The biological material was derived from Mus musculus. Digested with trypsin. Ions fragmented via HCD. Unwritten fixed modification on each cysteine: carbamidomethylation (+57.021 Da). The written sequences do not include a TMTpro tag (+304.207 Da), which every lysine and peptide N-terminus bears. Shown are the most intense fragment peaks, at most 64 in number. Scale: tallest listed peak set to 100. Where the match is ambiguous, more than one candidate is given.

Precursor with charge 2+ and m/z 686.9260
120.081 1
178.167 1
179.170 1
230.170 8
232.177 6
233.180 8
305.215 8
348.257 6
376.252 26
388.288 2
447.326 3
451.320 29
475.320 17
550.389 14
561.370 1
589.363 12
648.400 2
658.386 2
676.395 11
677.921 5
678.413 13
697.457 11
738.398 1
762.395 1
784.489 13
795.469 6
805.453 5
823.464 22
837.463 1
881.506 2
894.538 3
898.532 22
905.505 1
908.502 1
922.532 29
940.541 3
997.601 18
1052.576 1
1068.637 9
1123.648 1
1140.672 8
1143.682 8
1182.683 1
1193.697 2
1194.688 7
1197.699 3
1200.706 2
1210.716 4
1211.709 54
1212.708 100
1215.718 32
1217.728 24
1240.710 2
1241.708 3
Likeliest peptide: AVNSFVK - very strong
Modified residues: only the fixed ones
Chemical formula: C51[13C]14H107N11[15N]4O16
Monoisotopic mass: 1371.8371 Da
Precursor error: +0.2 ppm
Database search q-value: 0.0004
From protein: AP-2 complex subunit beta (Ap2b1, Q9DBG3)
Taxon: Mus musculus
Neutral mass: 1371.837 Da
Termini: one end was not made by the enzyme
Explained peaks: y1 at 451.320; y2 at 550.389; y3 at 697.457; y4 at 784.489; y5 at 898.532; y6 at 997.601; b1 at 376.252; b2 at 475.320; b3 at 589.363; b4 at 676.395; b5 at 823.464; b6 at 922.532; y5-NH3 at 881.506; b4-H2O at 658.386; b5-H2O at 805.453; b6-NH3 at 905.505; a1 at 348.257; a2 at 447.326; a3 at 561.370; a4 at 648.400; a5 at 795.469; a6 at 894.538; precursor-H2O²⁺ at 677.921; precursor-NH3²⁺ at 678.413; imm. F at 120.081; tag ion at 305.215